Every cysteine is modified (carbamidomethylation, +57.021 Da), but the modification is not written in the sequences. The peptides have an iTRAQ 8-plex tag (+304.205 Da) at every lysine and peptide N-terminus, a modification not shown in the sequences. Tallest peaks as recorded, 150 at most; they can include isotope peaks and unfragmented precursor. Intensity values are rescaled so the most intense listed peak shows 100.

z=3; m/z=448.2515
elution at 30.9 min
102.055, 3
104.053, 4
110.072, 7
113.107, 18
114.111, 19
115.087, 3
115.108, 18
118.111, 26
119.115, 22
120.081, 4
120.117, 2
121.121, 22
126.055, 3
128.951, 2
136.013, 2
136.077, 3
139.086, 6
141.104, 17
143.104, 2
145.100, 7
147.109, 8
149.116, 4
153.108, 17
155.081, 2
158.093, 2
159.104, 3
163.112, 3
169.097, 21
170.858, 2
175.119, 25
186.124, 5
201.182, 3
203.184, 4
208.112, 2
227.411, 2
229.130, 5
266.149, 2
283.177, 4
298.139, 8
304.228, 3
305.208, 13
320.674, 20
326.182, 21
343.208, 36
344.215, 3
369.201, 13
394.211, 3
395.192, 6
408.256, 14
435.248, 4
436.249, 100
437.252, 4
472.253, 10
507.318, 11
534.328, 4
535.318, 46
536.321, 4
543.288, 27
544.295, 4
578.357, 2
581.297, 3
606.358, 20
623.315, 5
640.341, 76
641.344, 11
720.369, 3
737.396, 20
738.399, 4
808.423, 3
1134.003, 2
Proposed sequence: MVAPPAEPAR
Certainty: 99%
Other candidates: none close
Matched intensity: 82%
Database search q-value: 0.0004
Observed mass: 1341.733 Da
Residues whose order the peaks leave open: P8-A9
Annotation: imm E 102.055 | imm M 104.053 | tag reporter 113.107 | tag reporter 114.111 | tag reporter 115.108 | tag reporter 118.111 | tag reporter 119.115 | tag reporter 120.117 | tag reporter 121.121 | int(AP-CO) 141.104 | y1-NH3 158.093 | int(AP) 169.097 | y1 175.119 | y2-NH3 229.130 | int(APP) 266.149 | int(PAE) 298.139 | y6++ 320.674 | y3-NH3 326.182 | y3 343.208 | y3 M+1 344.215 | y7++ 369.201 | int(PPAE) 395.192 | a1 408.256 | b1 436.249 | b1 M+1 437.252 | y4 472.253 | b2 535.318 | b2 M+1 536.321 | y5 543.288 | y5 M+1 544.295 | a3 578.357 | b3 606.358 | y6-NH3 623.315 | y6 640.341 | y6 M+1 641.344 | y7-NH3 720.369 | y7 737.396 | y7 M+1 738.399 | y8 808.423

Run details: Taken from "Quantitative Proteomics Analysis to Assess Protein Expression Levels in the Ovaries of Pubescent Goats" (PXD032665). The origin of the sample is Capra hircus. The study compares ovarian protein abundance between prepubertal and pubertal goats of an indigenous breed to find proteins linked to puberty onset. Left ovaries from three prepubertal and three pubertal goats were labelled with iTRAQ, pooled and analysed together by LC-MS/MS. Conditions of this sample: strain: Anhui white goat; material: ovary; itraq mix: prepubertal and pubertal ovaries. Protease: trypsin. Analysis was carried out on Q Exactive HF.